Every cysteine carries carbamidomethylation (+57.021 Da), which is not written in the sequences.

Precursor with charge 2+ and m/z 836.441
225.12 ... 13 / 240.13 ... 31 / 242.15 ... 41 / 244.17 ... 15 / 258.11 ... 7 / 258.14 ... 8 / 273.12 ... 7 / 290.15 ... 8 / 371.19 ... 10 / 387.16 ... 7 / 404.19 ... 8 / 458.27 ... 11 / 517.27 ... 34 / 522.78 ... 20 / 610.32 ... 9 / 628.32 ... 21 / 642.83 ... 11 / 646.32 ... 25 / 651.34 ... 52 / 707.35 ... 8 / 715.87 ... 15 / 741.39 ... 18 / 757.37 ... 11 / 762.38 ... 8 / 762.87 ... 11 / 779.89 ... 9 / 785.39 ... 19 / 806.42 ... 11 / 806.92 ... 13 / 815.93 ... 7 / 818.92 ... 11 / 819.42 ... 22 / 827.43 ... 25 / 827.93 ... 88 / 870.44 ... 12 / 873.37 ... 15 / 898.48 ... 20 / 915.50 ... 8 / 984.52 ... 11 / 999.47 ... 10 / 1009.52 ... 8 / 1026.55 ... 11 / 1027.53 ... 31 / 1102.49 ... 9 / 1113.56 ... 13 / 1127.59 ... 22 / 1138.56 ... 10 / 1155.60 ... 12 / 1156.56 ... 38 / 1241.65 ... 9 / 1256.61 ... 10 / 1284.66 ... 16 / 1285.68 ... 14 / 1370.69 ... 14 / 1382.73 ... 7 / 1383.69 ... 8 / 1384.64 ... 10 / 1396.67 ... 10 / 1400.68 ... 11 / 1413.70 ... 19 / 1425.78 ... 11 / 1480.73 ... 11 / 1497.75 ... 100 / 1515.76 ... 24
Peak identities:
m/z 290.15: y2 +DR
m/z 404.19: y3 +N
m/z 517.27: y4 +L
m/z 646.32: y5 +E
m/z 915.50: y7 +LR
m/z 522.78: y8 2+ +E
m/z 651.34: y10 2+ +KE
m/z 715.87: y11 2+ +E
m/z 779.89: y12 2+ +Q
m/z 242.15: b2 +LQ
m/z 371.19: b3 +E
m/z 757.37: b6 +KEE
m/z 1026.55: b8 +LR
m/z 1155.60: b9 +E
m/z 1382.73: b11 +LN
m/z 1497.75: b12 +D
m/z 273.12: y2-NH3
m/z 387.16: y3-NH3
m/z 785.39: y6-NH3
m/z 898.48: y7-NH3
m/z 1027.53: y8-NH3
m/z 1156.56: y9-NH3
m/z 1284.66: y10-NH3
m/z 642.83: y10-NH3 2+
m/z 1413.70: y11-NH3
m/z 707.35: y11-NH3 2+
m/z 225.12: b2-NH3
m/z 610.32: b5-H2O
m/z 1480.73: b12-NH3
m/z 827.43: prec-H2O 2+
m/z 827.93: prec-NH3 2+
m/z 240.13: EK-H2O internal
m/z 258.11: QE internal
m/z 258.14: EK internal
ID: LQEKEELRELNDR (prob. 99%)
Calculated mass: 1670.8588 Da | Intensity explained: 66% | Order taken from the database: K4-E5, L7-R8

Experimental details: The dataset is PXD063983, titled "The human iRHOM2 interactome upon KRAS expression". Organism of origin: Homo sapiens. The sample: material: cells (anti-HA immunoprecipitate); genotype: HA-iRhom2 wild type; treatment: GFP control; medium: DMEM high glucose with 10% FBS; extract: anti-HA pull-down, on-bead tryptic digest. enzyme=trypsin. The peptide ions were fragmented by HCD; the mass spectrometer was Q Exactive.